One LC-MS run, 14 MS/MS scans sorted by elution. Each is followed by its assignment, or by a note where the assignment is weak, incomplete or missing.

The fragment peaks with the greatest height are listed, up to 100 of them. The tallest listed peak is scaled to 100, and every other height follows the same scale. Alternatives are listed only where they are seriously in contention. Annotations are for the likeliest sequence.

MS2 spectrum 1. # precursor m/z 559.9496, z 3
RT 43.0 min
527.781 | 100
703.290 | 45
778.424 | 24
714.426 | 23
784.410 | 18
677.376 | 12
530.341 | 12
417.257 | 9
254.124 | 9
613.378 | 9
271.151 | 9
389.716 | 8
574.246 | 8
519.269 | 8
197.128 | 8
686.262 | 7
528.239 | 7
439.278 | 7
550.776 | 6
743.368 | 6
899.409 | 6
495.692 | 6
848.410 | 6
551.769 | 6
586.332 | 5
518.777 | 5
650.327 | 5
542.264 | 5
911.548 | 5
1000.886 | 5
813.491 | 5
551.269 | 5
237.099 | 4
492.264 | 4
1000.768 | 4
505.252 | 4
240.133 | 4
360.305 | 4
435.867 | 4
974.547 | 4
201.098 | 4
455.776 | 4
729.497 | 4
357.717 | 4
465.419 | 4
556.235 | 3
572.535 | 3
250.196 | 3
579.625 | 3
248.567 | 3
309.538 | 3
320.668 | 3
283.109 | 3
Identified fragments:
mz,ion
417.257,y3
530.341,y4
677.376,y5
778.424,y6
389.716,y6 2+
974.547,y8
574.246,b5
703.290,b6
899.409,b8
613.378,y5-CH4SO
714.426,y6-CH4SO
357.717,y6-CH4SO 2+
813.491,y7-CH4SO
240.133,b2-H2O
556.235,b5-H2O
686.262,b6-NH3
Call: KENSDEPVTM[Oxidation]INRK selected as M+1
Probability: 90%
Modifications: oxidation on M10; Elemental formula: C68H117N21O26S; Calculated monoisotopic mass: 1675.8199 Da; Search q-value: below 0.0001

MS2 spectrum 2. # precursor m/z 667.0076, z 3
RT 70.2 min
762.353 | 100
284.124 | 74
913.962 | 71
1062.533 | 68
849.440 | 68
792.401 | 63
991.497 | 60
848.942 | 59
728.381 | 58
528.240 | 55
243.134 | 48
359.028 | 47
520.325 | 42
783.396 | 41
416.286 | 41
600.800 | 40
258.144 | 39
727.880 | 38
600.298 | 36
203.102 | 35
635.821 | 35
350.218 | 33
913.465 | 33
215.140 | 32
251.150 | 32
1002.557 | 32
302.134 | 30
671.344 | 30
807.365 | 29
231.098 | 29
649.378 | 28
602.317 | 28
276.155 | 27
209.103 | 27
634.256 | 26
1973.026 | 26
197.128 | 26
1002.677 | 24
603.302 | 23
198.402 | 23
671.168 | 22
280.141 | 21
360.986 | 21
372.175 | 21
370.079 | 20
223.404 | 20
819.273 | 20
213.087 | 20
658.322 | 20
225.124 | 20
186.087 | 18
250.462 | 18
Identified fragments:
mz,ion
276.155,y2
528.240,y4
762.353,y6
991.497,y8
1062.533,y9
600.298,y10 2+
635.821,y11 2+
727.880,y13 2+
792.401,y14 2+
848.942,y15 2+
913.465,y16 2+
302.134,b3
728.381,b7
258.144,y2-H2O
783.396,y14-H2O 2+
284.124,b3-H2O
203.102,internal TE-CO
209.103,internal AH
213.087,internal TE-H2O
215.140,internal EL-CO
225.124,internal EL-H2O
231.098,internal TE
243.134,internal EL
280.141,internal AAH
372.175,internal ELE
600.800,y10 2+ M+1
849.440,y15 2+ M+1
913.962,y16 2+ M+1
Call: ATELELAAHATKPHHDEK selected as M+1
Probability: 99%
Modifications: none; Elemental formula: C86H136N26O29; Calculated monoisotopic mass: 1996.9967 Da; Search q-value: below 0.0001

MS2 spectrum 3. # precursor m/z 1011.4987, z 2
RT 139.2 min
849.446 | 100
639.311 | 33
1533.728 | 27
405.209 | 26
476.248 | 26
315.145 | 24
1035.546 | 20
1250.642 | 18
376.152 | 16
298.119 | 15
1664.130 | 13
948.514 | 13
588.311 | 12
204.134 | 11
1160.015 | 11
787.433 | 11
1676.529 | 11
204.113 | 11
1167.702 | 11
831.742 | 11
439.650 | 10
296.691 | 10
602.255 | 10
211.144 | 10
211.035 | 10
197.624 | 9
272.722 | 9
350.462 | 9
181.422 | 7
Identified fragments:
mz,ion
204.134,y2
405.209,y5
476.248,y6
639.311,y7
849.446,y9
948.514,y10
1035.546,y11
602.255,b5
211.144,internal PI
315.145,internal WQ
Call: TDWQAGIDVSVPIYAGGSGK selected as M+1
Probability: 90%
Modifications: none; Elemental formula: C90H137N23O30; Calculated monoisotopic mass: 2019.9902 Da; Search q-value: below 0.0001

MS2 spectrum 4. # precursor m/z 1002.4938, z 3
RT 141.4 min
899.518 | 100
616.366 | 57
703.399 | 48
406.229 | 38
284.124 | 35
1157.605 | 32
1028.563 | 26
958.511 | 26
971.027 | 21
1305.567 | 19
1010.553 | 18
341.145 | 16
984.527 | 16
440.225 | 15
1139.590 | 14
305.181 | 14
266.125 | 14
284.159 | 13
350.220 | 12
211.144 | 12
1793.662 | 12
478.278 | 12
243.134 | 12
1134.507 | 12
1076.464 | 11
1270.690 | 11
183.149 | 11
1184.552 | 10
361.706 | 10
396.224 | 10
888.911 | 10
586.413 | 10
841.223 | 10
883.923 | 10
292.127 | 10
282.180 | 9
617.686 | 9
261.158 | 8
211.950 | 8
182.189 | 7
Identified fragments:
mz,ion
305.181,y3
406.229,y4
616.366,y6
703.399,y7
899.518,y9
1028.563,y10
1157.605,y11
1270.690,y12
350.220,b3
478.278,b4
1134.507,b9
1305.567,b11
1010.553,y10-H2O
1139.590,y11-H2O
1184.552,b10-CH4SO
183.149,internal PI-CO
211.144,internal PI
243.134,internal LE
261.158,internal FL
266.125,internal HQ
284.124,internal PAD
284.159,internal PVS
292.127,internal QY
341.145,internal GPAD
Call: LVHQYM[Oxidation]NTMNGPADFLEEPVSPITGTK
Probability: 50%
Other possibilities: LVHQYMNTM[Oxidation]NGPADFLEEPVSPITGTK (prob. 40%)

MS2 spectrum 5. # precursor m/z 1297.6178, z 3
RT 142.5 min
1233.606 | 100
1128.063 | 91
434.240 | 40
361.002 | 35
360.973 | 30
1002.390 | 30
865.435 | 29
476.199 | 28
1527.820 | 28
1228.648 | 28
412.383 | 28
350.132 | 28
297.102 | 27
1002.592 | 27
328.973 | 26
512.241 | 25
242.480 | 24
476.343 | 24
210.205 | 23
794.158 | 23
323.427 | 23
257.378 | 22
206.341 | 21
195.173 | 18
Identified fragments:
mz,ion
434.240,y3
865.435,y15 2+
1128.063,y19 2+
350.132,b3
Call: SFDASTATATELNNPDPEWLPYRPEHTASASVTWK selected as M+1
Probability: 60%

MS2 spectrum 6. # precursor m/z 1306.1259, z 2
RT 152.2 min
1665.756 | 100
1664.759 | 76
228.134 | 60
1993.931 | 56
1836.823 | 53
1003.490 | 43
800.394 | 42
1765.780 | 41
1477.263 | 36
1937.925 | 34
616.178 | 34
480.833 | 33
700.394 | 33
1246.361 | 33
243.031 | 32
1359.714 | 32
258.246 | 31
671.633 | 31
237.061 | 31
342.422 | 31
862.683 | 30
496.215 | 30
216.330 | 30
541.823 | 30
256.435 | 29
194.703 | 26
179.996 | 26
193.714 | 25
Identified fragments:
mz,ion
800.394,y6
1664.759,y14
1765.780,y15
1836.823,y16
228.134,b2
1665.756,y14 M+1
Call: NLATAFGVATPATEEAHEYFSIDR selected as M+1
Probability: 60%

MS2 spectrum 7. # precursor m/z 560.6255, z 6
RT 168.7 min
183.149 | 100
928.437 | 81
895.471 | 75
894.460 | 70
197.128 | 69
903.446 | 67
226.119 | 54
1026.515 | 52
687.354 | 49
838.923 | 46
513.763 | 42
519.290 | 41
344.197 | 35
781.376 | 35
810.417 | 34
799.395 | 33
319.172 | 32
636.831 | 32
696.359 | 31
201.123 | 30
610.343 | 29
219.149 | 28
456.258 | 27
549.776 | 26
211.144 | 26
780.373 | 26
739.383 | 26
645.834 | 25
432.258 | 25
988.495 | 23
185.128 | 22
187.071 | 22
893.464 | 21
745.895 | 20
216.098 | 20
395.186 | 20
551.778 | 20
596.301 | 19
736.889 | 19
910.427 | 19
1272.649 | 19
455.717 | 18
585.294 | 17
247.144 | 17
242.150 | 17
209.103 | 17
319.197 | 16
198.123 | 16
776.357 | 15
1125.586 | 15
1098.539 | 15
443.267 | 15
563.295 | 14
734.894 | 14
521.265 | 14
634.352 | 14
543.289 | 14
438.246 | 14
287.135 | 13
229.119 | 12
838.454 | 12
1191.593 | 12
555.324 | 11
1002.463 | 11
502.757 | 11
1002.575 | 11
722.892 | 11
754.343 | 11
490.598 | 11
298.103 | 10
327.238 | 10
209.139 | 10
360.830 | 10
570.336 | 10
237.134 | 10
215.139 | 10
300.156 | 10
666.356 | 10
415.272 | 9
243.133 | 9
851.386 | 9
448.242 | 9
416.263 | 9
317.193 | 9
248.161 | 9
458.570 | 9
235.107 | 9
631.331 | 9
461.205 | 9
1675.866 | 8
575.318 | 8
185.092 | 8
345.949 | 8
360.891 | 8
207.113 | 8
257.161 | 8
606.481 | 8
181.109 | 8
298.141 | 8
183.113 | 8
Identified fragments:
mz,ion
248.161,y2
319.197,y3
456.258,y4
555.324,y5
799.395,y7
928.437,y8
521.265,y9 2+
1098.539,y10
549.776,y10 2+
585.294,y11 2+
327.238,b3
1191.593,b10
596.301,b10 2+
645.834,b11 2+
696.359,b12 2+
745.895,b13 2+
810.417,b14 2+
838.923,b15 2+
903.446,b16 2+
988.495,b18 2+
438.246,y4-H2O
666.356,y6-H2O
781.376,y7-H2O
910.427,y8-H2O
455.717,y8-H2O 2+
211.144,b2-NH3
1272.649,b11-H2O
636.831,b11-H2O 2+
687.354,b12-H2O 2+
736.889,b13-H2O 2+
242.150,internal LAG
300.156,internal GEL
Call: KVVEFAHQHDVTVEGELGVLAGIEDEVHATK selected as M+2
Probability: 99%
Modifications: none; Elemental formula: C148H234N40O49; Calculated monoisotopic mass: 3355.7048 Da; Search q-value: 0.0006

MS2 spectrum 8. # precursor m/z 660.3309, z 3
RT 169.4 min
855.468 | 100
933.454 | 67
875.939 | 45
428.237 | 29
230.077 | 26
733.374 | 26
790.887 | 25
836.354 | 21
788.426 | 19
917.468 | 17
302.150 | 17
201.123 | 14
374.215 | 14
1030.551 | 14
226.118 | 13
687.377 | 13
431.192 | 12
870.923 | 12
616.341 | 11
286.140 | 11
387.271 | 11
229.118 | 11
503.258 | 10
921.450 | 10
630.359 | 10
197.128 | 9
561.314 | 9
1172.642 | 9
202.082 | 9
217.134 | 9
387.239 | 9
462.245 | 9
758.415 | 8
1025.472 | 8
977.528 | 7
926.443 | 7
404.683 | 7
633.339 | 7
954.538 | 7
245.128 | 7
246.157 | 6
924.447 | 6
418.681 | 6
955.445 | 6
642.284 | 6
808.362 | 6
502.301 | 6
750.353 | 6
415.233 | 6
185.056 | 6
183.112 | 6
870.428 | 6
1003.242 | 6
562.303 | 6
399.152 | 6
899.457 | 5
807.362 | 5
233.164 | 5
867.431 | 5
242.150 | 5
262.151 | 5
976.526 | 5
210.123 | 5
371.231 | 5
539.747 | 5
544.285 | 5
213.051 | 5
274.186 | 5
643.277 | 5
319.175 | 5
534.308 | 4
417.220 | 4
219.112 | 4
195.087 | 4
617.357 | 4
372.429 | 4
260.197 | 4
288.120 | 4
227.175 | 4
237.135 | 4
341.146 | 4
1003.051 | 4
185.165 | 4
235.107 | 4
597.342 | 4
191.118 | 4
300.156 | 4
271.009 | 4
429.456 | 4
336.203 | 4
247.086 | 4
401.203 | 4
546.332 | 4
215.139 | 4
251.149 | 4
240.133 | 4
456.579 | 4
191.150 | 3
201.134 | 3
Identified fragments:
mz,ion
246.157,y2
374.215,y3
503.258,y4
616.341,y5
687.377,y6
788.426,y7
917.468,y8
1030.551,y9
790.887,y13 2+
875.939,y15 2+
933.454,y16 2+
229.118,b2
286.140,b3
836.354,b7
418.681,b7 2+
899.457,y8-H2O
924.447,y16-H2O 2+
201.123,a2
808.362,a7
Call: IDGLDYHILETALEQAR and a sodium ion in place of a proton (+21.982 Da), position not fixed by the fragments
Probability: 90%

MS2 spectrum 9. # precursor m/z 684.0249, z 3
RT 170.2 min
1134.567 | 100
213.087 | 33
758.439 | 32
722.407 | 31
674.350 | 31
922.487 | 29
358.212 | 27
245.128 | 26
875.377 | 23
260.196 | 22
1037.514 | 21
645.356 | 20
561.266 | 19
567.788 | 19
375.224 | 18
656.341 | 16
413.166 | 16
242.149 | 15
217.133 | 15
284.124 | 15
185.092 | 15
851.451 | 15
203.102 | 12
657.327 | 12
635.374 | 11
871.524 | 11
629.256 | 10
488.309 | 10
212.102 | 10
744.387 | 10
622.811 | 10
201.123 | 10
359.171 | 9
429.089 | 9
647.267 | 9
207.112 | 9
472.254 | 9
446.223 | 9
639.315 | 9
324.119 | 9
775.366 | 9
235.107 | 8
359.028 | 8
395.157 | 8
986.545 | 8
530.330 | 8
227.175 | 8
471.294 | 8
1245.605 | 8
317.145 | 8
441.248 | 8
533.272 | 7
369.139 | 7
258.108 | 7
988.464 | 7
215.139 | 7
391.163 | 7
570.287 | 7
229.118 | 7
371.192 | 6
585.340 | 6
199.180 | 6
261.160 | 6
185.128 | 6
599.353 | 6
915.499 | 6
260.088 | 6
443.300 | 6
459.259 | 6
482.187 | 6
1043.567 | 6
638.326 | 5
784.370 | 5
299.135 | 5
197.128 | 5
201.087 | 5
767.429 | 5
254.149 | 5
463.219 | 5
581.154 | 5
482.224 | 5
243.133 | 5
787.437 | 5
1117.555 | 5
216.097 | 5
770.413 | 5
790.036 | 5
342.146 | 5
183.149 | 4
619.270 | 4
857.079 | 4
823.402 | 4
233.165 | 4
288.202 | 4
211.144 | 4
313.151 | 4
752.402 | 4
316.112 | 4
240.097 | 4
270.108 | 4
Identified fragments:
mz,ion
260.196,y2
375.224,y3
488.309,y4
635.374,y5
722.407,y6
851.451,y7
922.487,y8
1037.514,y9
1134.567,y10
567.788,y10 2+
203.102,b2
317.145,b3
561.266,b5
674.350,b6
787.437,b7
915.499,b8
1245.605,y11-NH3
622.811,y11-H2O 2+
185.092,b2-H2O
299.135,b3-H2O
656.341,b6-H2O
657.327,b6-NH3
770.413,b7-NH3
533.272,a5
284.124,internal PDA
313.151,internal TNP
316.112,internal DAE
358.212,internal PFL
359.171,internal NPF
413.166,internal PDAE
463.219,internal SFID
471.294,internal PFLL
472.254,internal NPFL
599.353,internal PFLLQ
647.267,internal PDAESF
Call: TTNPFLLQPDAESFIDLK selected as M+1
Probability: 99%
Modifications: none; Elemental formula: C94H145N21O30; Calculated monoisotopic mass: 2048.0466 Da; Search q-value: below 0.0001

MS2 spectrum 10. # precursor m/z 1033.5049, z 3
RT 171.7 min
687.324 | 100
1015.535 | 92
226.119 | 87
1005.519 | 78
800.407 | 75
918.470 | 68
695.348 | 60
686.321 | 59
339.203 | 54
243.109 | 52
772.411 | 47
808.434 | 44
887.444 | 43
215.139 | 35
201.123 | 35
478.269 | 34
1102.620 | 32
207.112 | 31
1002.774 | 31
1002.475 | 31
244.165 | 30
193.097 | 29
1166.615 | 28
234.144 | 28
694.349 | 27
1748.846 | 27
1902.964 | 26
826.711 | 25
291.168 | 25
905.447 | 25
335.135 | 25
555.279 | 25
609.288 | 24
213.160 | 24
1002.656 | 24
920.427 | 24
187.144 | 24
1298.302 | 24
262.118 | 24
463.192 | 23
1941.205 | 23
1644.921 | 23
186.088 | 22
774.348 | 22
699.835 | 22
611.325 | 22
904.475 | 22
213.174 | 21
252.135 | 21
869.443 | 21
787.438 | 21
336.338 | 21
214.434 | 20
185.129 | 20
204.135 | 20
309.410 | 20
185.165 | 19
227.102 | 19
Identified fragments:
mz,ion
234.144,y2
291.168,y3
1166.615,y12
335.135,b3
463.192,b4
905.447,b8
1102.620,y12-CH4SO
1902.964,y19-NH3
774.348,b7-H2O
193.097,a2
Call: GYNQVETLSDATAHAEMIALTSAM[Oxidation]ATIGSK selected as M+1
Probability: 55%

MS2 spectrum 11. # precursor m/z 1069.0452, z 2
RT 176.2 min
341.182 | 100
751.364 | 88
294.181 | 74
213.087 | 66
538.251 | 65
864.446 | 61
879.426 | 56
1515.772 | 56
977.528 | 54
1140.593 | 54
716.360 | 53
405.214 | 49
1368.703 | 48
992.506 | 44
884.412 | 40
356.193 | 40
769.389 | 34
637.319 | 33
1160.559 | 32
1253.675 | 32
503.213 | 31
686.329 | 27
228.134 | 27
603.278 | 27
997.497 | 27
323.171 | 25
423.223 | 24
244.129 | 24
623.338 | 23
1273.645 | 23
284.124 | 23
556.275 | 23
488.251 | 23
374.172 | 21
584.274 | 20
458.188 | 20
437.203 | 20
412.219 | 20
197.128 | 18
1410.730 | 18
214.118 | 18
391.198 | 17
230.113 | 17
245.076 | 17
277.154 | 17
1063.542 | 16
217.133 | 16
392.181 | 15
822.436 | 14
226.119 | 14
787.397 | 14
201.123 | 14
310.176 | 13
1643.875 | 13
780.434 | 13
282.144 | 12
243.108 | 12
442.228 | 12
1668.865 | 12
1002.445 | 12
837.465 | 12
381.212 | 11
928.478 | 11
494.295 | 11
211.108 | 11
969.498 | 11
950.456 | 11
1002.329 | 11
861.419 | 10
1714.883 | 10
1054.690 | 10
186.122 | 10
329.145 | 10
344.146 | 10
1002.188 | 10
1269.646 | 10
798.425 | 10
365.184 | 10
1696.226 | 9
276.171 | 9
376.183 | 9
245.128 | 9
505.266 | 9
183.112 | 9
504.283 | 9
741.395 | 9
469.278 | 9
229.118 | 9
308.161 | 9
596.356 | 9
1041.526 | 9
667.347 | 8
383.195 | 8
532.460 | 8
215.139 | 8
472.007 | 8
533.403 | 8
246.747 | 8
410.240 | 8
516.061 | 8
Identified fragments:
mz,ion
294.181,y2
423.223,y3
538.251,y4
637.319,y5
751.364,y6
864.446,y7
977.528,y8
1140.593,y9
1253.675,y10
1368.703,y11
1515.772,y12
1643.875,y13
822.436,y13 2+
928.478,y15 2+
211.108,b2
282.144,b3
769.389,b7
884.412,b8
997.497,b9
1160.559,b10
1273.645,b11
1714.883,b15
276.171,y2-H2O
277.154,y2-NH3
405.214,y3-H2O
183.112,a2
741.395,a7
969.498,a9
186.122,internal NV-CO
201.123,internal DL-CO
213.087,internal PD
214.118,internal NV
228.134,internal LN
229.118,internal DL
244.129,internal DK
245.076,internal DE
284.124,internal APD
329.145,internal NVD
341.182,internal PDK
344.146,internal VDE
376.183,internal FDL
383.195,internal VAPD
391.198,internal DKF
392.181,internal DLY
412.219,internal APDK
442.228,internal LNVD
458.188,internal NVDE
488.251,internal PDKF
504.283,internal KFDL
505.266,internal DLYL
603.278,internal PDKFD
716.360,internal PDKFDL
Call: [Glu->pyro-Glu]-EVAPDKFDLYLLNVDEFK
Probability: 65%

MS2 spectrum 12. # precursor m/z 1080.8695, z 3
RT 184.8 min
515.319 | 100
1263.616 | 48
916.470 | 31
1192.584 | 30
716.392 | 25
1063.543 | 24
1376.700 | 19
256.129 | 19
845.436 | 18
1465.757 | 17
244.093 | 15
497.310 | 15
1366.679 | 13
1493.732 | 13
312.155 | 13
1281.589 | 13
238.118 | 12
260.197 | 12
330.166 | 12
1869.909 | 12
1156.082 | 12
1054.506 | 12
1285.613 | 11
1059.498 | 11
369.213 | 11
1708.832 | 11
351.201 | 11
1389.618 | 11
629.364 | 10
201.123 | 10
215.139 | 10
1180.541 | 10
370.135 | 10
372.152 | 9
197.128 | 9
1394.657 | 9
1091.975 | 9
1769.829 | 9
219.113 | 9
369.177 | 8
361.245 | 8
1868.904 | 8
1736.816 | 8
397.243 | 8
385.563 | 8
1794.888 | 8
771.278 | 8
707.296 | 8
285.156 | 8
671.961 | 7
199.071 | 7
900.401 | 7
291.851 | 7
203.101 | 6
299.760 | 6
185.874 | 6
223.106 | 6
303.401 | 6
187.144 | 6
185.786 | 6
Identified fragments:
mz,ion
260.197,y2
361.245,y3
515.319,y5
629.364,y6
716.392,y7
845.436,y8
916.470,y9
1063.543,y10
1192.584,y11
1263.616,y12
1376.700,y13
1156.082,y21 2+
285.156,b3
1180.541,b11
1281.589,b12
1394.657,b13
1493.732,b14
1736.816,b16
201.123,y4-NH3 2+
497.310,y5-H2O
1366.679,a13
1465.757,a14
1708.832,a16
187.144,internal TI-CO
197.128,internal TI-H2O
215.139,internal TI
219.113,internal FA
238.118,internal PGT-H2O
244.093,internal NE
256.129,internal PGT
369.213,internal PGTL
372.152,internal NEQ
Call: LGNSETQSIVETIVNEQLAEFAESNPGTLK + a sodium ion in place of a proton (+21.982 Da) (site open)
Probability: 90%

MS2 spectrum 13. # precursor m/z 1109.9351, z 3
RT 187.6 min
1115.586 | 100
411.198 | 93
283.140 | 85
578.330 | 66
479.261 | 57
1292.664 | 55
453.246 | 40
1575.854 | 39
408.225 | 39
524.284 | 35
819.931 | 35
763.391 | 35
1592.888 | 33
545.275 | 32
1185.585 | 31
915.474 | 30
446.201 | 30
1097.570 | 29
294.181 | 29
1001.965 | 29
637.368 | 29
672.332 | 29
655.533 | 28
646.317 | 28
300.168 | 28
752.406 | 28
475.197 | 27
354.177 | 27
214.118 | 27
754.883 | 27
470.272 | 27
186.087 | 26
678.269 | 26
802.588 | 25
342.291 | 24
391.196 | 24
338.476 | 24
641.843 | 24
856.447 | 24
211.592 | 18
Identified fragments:
mz,ion
294.181,y2
408.225,y3
479.261,y4
578.330,y5
1292.664,y12
1575.854,y15
470.272,b4
752.406,b7
915.474,b8
1115.586,b10
763.391,b14 2+
819.931,b15 2+
391.196,y3-NH3
453.246,b4-NH3
1097.570,b10-H2O
754.883,b14-NH3 2+
186.087,internal GQ
214.118,internal NV
283.140,internal QPG
411.198,internal QPGQ
446.201,internal PGQY
524.284,internal PGQQL
545.275,internal PGQYV
637.368,internal PGQQLI
646.317,internal PGQYVT
Call: KNVQPGQYVTPGQQLIAIVGSGDLWVVANFK selected as M+1
Probability: 90%
Modifications: none; Elemental formula: C153H240N40O43; Calculated monoisotopic mass: 3325.7823 Da; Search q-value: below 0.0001

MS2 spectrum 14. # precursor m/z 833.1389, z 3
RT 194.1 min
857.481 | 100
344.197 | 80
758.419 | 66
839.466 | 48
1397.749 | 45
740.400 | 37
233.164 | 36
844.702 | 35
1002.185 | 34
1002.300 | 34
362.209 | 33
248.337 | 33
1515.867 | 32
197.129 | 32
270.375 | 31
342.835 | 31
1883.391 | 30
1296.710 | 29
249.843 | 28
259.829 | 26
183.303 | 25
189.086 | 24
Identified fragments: nothing assigned
Call: no confident match

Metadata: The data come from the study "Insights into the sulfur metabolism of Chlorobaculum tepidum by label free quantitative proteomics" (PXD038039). Taxon: Chlorobaculum tepidum TLS. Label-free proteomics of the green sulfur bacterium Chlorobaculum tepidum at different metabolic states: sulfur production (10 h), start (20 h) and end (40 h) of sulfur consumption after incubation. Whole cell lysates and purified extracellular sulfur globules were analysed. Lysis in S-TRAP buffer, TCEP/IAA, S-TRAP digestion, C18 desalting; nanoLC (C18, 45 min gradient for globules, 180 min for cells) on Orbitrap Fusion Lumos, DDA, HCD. The sample: material: whole cell lysate; time: 20 hours post incubation. Proteins were digested with trypsin. Ions fragmented via HCD.